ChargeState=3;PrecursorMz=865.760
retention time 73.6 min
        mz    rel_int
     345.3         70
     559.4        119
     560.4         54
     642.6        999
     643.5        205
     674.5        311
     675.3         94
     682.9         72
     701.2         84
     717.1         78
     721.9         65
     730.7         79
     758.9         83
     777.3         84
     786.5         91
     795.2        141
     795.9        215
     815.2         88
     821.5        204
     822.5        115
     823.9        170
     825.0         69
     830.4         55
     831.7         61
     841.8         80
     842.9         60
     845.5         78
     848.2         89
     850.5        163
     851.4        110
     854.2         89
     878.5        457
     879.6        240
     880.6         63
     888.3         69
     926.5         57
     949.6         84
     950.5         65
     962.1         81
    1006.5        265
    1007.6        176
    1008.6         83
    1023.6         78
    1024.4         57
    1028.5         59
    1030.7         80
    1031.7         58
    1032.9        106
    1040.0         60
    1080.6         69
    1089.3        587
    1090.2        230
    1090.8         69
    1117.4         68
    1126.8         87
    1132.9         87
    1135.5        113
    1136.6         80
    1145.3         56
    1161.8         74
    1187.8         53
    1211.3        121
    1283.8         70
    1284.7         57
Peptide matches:
- TTEWDAGRLDSDLEGAGFDTLAVR	99%
PTMs: none
Chemical formula: C111H171N31O41
Share of listed intensity explained: 41%
Bond coverage: 11 of 23
Observed mass: 2594.258 Da
Identified fragments: 345.3 y3, 559.4 y5, 560.4 y5 13C, 674.5 y6, 675.3 y6 13C, 721.9 b13-H2O^2+, 786.5 b14-H2O^2+, 795.2 b14^2+, 821.5 y7, 822.5 y7 13C, 823.9 b15^2+, 850.5 b16-H2O^2+, 878.5 y8, 879.6 y8 13C, 949.6 y9, 1006.5 y10, 1007.6 y10 13C, 1030.7 y20-H2O^2+ or b9, 1132.9 y21^2+, 1135.5 y11, 1136.6 y11 13C, 1161.8 b22^2+, 1211.3 b23^2+

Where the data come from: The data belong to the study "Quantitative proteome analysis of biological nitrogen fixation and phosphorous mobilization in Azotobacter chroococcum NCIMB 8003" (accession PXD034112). Recorded for this sample: organism: Azotobacter chroococcum; strain: NCIMB 8003; material: cells. The protein sample was treated with trypsin for digestion. Fragmentation: CID; instrument: Orbitrap Fusion. Low-resolution MS/MS; allow 0.5 m/z on fragment masses.